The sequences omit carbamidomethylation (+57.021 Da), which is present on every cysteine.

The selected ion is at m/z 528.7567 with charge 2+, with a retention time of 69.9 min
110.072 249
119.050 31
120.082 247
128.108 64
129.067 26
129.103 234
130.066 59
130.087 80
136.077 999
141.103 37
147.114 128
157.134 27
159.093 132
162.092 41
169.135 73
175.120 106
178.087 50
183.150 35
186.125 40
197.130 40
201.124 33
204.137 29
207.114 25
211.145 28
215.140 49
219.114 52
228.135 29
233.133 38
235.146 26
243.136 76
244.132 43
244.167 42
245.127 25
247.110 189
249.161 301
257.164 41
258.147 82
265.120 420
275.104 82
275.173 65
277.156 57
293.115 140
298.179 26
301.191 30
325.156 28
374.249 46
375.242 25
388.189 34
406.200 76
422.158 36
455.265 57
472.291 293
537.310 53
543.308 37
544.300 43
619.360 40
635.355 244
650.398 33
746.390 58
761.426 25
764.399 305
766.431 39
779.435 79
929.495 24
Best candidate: (+42.01)-SYEYPLSR, 0.80; or something unlisted, 0.20
Neutral mass: 1055.499 Da
Matched peaks: 136.077 immonium Y, 175.120 y1, 183.150 int(PL-CO), 201.124 int(LS), 211.145 int(PL), 228.135 y4-NH3(2+), 245.127 y2-NH3, 265.120 a2, 275.104 b2-H2O, 293.115 b2, 298.179 int(PLS), 422.158 b3, 455.265 y4-NH3, 472.291 y4, 635.355 y5, 746.390 y6-H2O, 764.399 y6

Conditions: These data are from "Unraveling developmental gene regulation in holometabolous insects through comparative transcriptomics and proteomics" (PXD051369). Sample species: Bombyx mori. Recorded for this sample: material: whole animal; time: egg, freshly laid (white); stage: egg. The proteins underwent trypsin digestion. How were the spectra acquired? On Orbitrap Exploris 480, using HCD.